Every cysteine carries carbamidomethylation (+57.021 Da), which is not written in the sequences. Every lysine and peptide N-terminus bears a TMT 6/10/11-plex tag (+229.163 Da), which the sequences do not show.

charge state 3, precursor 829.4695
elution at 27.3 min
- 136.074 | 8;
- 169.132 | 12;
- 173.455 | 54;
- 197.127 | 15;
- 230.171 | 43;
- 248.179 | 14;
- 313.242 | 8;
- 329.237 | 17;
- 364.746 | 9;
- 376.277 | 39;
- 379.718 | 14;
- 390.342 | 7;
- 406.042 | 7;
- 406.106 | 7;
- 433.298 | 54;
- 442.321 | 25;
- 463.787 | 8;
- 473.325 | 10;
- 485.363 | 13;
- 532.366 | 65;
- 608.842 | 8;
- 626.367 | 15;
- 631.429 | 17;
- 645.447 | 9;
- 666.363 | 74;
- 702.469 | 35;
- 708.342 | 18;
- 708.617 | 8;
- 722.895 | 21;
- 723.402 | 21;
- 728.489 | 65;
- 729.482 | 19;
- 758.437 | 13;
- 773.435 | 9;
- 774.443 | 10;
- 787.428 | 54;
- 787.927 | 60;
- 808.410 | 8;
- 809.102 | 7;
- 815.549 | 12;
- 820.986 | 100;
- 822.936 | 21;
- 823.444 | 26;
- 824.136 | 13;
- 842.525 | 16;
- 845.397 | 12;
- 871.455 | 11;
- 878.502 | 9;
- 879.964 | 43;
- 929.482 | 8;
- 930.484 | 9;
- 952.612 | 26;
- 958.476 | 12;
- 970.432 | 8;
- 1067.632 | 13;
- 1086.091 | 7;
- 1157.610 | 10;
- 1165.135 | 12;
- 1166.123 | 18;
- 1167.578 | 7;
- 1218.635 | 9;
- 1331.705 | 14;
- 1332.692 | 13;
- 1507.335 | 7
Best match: SIGRDPVYVDLEANPVVGK (0.99)
Calculated mass: 2485.3946 Da | Matched intensity: 54% | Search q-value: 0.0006 | Measured neutral mass: 2485.387 Da | Residues the ladder does not order: S1-D5, P6-V9
Fragment assignments: immonium Y (136.07) | PV-28 internal (169.13) | PV internal (197.13) | tag ion (230.17) | y_5(2+) (364.75) | y_1 (376.28) | b_5(2+) (379.72) | y_2 (433.30) | y_3 (532.37) | b_9(2+) (608.84) | y_4 (631.43) | b_10(2+) (666.36) | b_11(2+) (722.90) | b_11(2+) 13C (723.40) | y_5 (728.49) | b_5 (758.44) | b_12(2+) (787.43) | b_12(2+) 13C (787.93) | b_13(2+) (822.94) | b_13(2+) 13C (823.44) | y_6 (842.53) | b_14-17(2+) (871.46) | b_14(2+) (879.96) | b_10 (1331.71)

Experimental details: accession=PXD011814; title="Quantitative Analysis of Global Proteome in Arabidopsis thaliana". The analysed material came from Arabidopsis thaliana. Recorded for this sample: material: seedling. Digestion was done with trypsin. Instrument: Q Exactive (fragmentation by HCD).